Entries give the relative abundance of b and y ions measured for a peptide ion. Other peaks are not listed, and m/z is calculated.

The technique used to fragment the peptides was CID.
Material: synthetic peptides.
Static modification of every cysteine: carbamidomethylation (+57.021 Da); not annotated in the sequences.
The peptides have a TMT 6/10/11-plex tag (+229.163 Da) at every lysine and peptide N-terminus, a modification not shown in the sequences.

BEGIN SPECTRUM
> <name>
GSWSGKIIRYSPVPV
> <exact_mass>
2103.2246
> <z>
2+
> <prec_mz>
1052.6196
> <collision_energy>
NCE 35
|peak_mz|RelativeIntensity|assignment|
|---|---|---|
|374.224|10|b2|
|560.303|20|b3|
|587.853|20|b7²⁺|
|644.395|30|b8²⁺|
|647.335|20|b4|
|700.945|60|y10²⁺|
|704.357|10|b5|
|722.445|100|b9²⁺|
|729.456|20|y11²⁺|
|772.972|10|y12²⁺|
|803.977|60|b10²⁺|
|817.457|90|y7|
|847.493|240|b11²⁺|
|866.011|90|y13²⁺|
|896.020|170|b12²⁺|
|909.527|30|y14²⁺|
|930.541|80|y8|
|945.554|999|b13²⁺|
|994.080|100|b14²⁺|
|1061.614|40|b6|
|1174.698|60|b7|
|1287.782|50|b8|
|1400.883|10|y10|
|1443.884|20|b9|
|1457.904|40|y11|
|1544.936|40|y12|
|1693.979|30|b11|
|1731.016|20|y13|
|1818.047|10|y14|
|1890.100|30|b13|
END SPECTRUM

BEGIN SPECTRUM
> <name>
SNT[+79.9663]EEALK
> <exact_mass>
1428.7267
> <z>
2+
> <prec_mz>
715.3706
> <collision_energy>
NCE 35
|peak_mz|RelativeIntensity|assignment|
|---|---|---|
|317.202|60|b1|
|345.223|20|y4²⁺|
|376.276|460|y1|
|431.245|120|b2|
|489.360|210|y2|
|500.252|10|y6²⁺|
|557.273|40|y7²⁺|
|560.397|450|y3|
|612.259|110|b3|
|689.440|340|y4|
|741.302|80|b4|
|818.482|999|y5|
|870.344|280|b5|
|941.381|140|b6|
|999.496|10|y6|
|1054.466|220|b7|
|1113.539|50|y7|
END SPECTRUM

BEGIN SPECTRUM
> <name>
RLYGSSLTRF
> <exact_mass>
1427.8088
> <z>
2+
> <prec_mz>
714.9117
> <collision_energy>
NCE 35
|peak_mz|RelativeIntensity|assignment|
|---|---|---|
|322.187|50|y2|
|384.206|10|y7²⁺|
|386.271|210|b1|
|423.235|20|y3|
|447.256|20|b6²⁺|
|499.355|30|b2|
|503.798|60|b7²⁺|
|522.280|30|y9²⁺|
|536.319|60|y4|
|554.322|80|b8²⁺|
|623.351|539|y5|
|632.372|999|b9²⁺|
|662.419|80|b3|
|719.440|10|b4|
|767.405|90|y7|
|806.472|20|b5|
|893.504|30|b6|
|930.468|170|y8|
|1006.588|100|b7|
|1043.552|490|y9|
|1107.636|160|b8|
END SPECTRUM

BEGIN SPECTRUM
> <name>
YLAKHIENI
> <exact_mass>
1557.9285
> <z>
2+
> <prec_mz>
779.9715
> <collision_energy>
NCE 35
|peak_mz|RelativeIntensity|assignment|
|---|---|---|
|393.234|120|b1|
|467.810|60|b4²⁺|
|506.318|110|b2|
|536.339|400|b5²⁺|
|577.355|80|b3|
|583.858|20|y8²⁺|
|592.881|509|b6²⁺|
|625.330|70|y5|
|657.403|539|b7²⁺|
|714.424|999|b8²⁺|
|934.613|120|b4|
|982.588|90|y6|
|1053.625|100|y7|
|1071.672|30|b5|
|1166.709|100|y8|
|1184.756|10|b6|
END SPECTRUM

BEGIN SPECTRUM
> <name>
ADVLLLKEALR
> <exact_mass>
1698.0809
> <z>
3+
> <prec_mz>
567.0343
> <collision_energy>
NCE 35
|peak_mz|RelativeIntensity|assignment|
|---|---|---|
|175.119|162|y1|
|288.203|27|y2|
|301.207|81|b1|
|359.240|486|y3|
|416.234|756|b2|
|423.274|54|y5²⁺|
|479.816|135|y6²⁺|
|488.283|81|y4|
|515.303|270|b3|
|536.358|81|y7²⁺|
|592.900|135|y8²⁺|
|606.410|432|b7²⁺|
|628.387|378|b4|
|642.434|837|y9²⁺|
|670.931|999|b8²⁺|
|699.948|162|y10²⁺|
|706.450|810|b9²⁺|
|741.471|297|b5|
|762.992|756|b10²⁺|
|845.541|54|y5|
|854.555|81|b6|
|958.625|54|y6|
|1071.709|27|y7|
END SPECTRUM

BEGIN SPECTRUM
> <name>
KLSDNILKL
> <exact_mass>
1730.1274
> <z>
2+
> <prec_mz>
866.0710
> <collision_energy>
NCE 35
|peak_mz|RelativeIntensity|assignment|
|---|---|---|
|451.789|20|b4²⁺|
|489.360|130|y2|
|508.811|20|b5²⁺|
|565.353|30|b6²⁺|
|587.428|160|b1|
|602.444|100|y3|
|621.895|30|b7²⁺|
|700.512|90|b2|
|715.528|30|y4|
|787.544|230|b3|
|800.524|999|b8²⁺|
|829.571|539|y5|
|902.571|639|b4|
|944.598|40|y6|
|1016.614|60|b5|
|1031.630|100|y7|
|1129.698|100|b6|
|1144.714|150|y8|
|1242.782|130|b7|
END SPECTRUM

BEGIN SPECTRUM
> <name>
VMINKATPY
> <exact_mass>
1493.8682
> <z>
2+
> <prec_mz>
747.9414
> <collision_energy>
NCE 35
|peak_mz|RelativeIntensity|assignment|
|---|---|---|
|279.134|30|y2|
|329.239|60|b1|
|460.279|60|b2|
|522.836|120|b5²⁺|
|558.354|260|b6²⁺|
|573.363|40|b3|
|608.878|999|b7²⁺|
|657.404|30|b8²⁺|
|687.406|20|b4|
|808.477|20|y5|
|922.520|50|y6|
|1035.604|40|y7|
|1044.664|20|b5|
|1115.701|30|b6|
|1166.644|80|y8|
|1216.749|50|b7|
END SPECTRUM

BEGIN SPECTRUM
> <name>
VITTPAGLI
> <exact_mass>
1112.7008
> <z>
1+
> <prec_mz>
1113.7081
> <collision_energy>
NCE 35
|peak_mz|RelativeIntensity|assignment|
|---|---|---|
|329.239|60|b1|
|442.323|190|b2|
|470.297|70|y5|
|543.370|240|b3|
|571.345|30|y6|
|644.418|699|b4|
|672.393|30|y7|
|741.471|20|b5|
|785.477|60|y8|
|812.508|200|b6|
|869.529|380|b7|
|982.613|999|b8|
END SPECTRUM

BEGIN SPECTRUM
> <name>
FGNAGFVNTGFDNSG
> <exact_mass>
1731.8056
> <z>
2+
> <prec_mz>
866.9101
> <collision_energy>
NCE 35
|peak_mz|RelativeIntensity|assignment|
|---|---|---|
|377.239|36|b1|
|392.141|36|y4|
|434.260|36|b2|
|539.210|48|y5|
|548.303|96|b3|
|596.231|108|y6|
|619.340|156|b4|
|676.362|96|b5|
|697.279|241|y7|
|811.322|481|y8|
|823.430|481|b6|
|910.390|193|y9|
|922.498|999|b7|
|1036.541|409|b8|
|1057.458|48|y10|
|1114.480|72|y11|
|1137.589|277|b9|
|1185.517|60|y12|
|1194.610|108|b10|
|1299.560|24|y13|
|1341.679|205|b11|
|1356.582|12|y14|
|1456.706|72|b12|
END SPECTRUM